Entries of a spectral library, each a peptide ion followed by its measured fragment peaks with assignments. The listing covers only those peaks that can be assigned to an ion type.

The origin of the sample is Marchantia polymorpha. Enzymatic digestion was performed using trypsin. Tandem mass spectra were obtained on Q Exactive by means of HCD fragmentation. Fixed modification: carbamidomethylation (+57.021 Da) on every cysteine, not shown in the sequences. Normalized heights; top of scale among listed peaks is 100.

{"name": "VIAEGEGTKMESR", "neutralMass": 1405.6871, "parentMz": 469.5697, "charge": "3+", "ms2": [[102.055, 6.8, "imm. E"], [141.066, 1.6, "int GT-H2O"], [157.134, 4.9, "int IA-CO"], [158.093, 1.6, "y1-NH3"], [159.077, 2.8, "int GT"], [169.061, 1.5, "int EG-H2O"], [173.092, 22.5, "int AE-CO"], [175.119, 5.7, "y1"], [185.130, 5.3, "int IA"], [185.165, 100.0, "a2"], [187.072, 6.1, "int EG"], [201.087, 18.8, "int AE"], [213.160, 20.8, "b2"], [244.093, 2.3, "int GEG"], [245.125, 1.4, "y2-NH3"], [258.109, 9.7, "int AEG"], [262.151, 29.6, "y2"], [284.198, 1.9, "b3"], [325.669, 1.7, "y5^2"], [387.150, 2.9, "int AEGE"], [391.194, 6.6, "y3"], [404.703, 9.2, "y7^2"], [460.220, 2.2, "y8-H2O^2"], [488.730, 3.4, "y9-H2O^2"], [497.736, 36.6, "y9^2"], [522.234, 13.0, "y4"], [553.252, 12.5, "y10-H2O^2"], [562.258, 20.7, "y10^2"], [588.771, 6.8, "y11-H2O^2"], [597.776, 82.5, "y11^2"], [645.310, 1.4, "y12-H2O^2"], [650.329, 9.6, "y5"], [654.317, 12.1, "y12^2"], [751.376, 5.2, "y6"], [808.400, 20.3, "y7"], [937.444, 3.2, "y8"], [976.446, 1.3, "y9-H2O"], [977.441, 1.5, "y9-NH3"], [994.464, 16.2, "y9"], [1123.504, 2.1, "y10"]]}
Confidence: 0.99

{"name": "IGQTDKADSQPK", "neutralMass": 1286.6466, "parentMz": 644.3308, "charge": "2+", "ms2": [[101.072, 26.7, "imm. Q"], [129.103, 33.5, "y1-H2O"], [147.113, 9.0, "y1"], [171.114, 8.6, "b2"], [186.088, 10.1, "int GQ"], [226.157, 16.7, "y2-H2O"], [244.167, 100.0, "y2"], [271.182, 6.6, "a3"], [299.174, 7.4, "b3"], [400.225, 7.3, "b4"], [459.258, 27.2, "y4"], [550.769, 17.5, "y10-NH3^2"], [559.283, 11.4, "y10^2"], [578.787, 7.3, "y11-H2O^2"], [587.792, 45.6, "y11^2"], [635.327, 10.3, "prec-H2O^2"], [635.829, 21.3, "prec-NH3^2"], [773.415, 18.4, "y7"], [829.404, 16.8, "b8"], [888.438, 18.9, "y8"], [989.487, 21.7, "y9"], [1044.490, 23.2, "b10"]]}
Confidence: 0.99

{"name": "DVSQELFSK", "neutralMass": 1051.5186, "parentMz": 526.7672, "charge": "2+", "ms2": [[101.072, 2.1, "imm. Q"], [120.081, 16.6, "imm. F"], [129.102, 8.3, "y1-H2O"], [147.113, 6.6, "y1"], [187.108, 100.0, "a2"], [215.103, 19.2, "b2"], [215.139, 9.2, "int EL-CO"], [216.097, 7.7, "int SQ"], [233.166, 32.4, "int LF-CO"], [234.145, 9.8, "y2"], [243.135, 5.1, "int EL"], [261.159, 15.3, "int LF"], [345.142, 9.4, "int SQE"], [381.213, 11.2, "y3"], [458.222, 4.0, "int SQEL"], [460.253, 5.9, "y8-H2O^2"], [494.298, 4.8, "y4"], [605.331, 2.0, "y5-H2O"], [623.343, 9.7, "y5"], [734.372, 3.5, "y6-NH3"], [751.394, 3.3, "y6"], [838.433, 33.2, "y7"]]}
Confidence: 0.99

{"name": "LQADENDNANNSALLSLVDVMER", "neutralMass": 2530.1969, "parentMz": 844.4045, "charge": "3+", "ms2": [[101.072, 6.8, "imm. Q"], [102.055, 6.2, "imm. E"], [104.054, 8.5, "imm. M"], [173.128, 16.4, "int LS-CO"], [175.119, 22.4, "y1"], [199.181, 8.7, "int LL-CO"], [201.123, 19.1, "int LS"], [225.124, 11.9, "b2-NH3"], [227.175, 8.2, "int LL"], [242.150, 41.2, "b2"], [272.162, 6.2, "int SAL"], [273.121, 5.7, "int NSA"], [304.163, 9.3, "y2"], [313.188, 14.9, "b3"], [435.203, 18.7, "y3"], [534.272, 37.5, "y4"], [649.299, 50.1, "y5"], [748.367, 89.4, "y6"], [861.448, 35.4, "y7"], [948.482, 100.0, "y8"], [971.406, 5.6, "b9"], [1061.567, 50.5, "y9"], [1174.653, 21.0, "y10"], [1245.684, 10.3, "y11"], [1357.556, 8.2, "b13"]]}
Confidence: 0.99

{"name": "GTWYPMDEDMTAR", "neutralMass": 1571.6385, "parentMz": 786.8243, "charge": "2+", "ms2": [[102.056, 12.1, "imm. E"], [136.076, 17.9, "imm. Y"], [159.079, 7.3, "b2"], [159.092, 100.0, "imm. W"], [175.120, 10.9, "y1"], [327.145, 53.6, "b3-H2O"], [345.161, 18.3, "b3"], [533.223, 16.6, "y9^2"], [722.312, 10.1, "y6"], [837.331, 6.9, "y7"], [1065.437, 99.4, "y9"], [1228.484, 11.3, "y10"]]}
Confidence: 0.95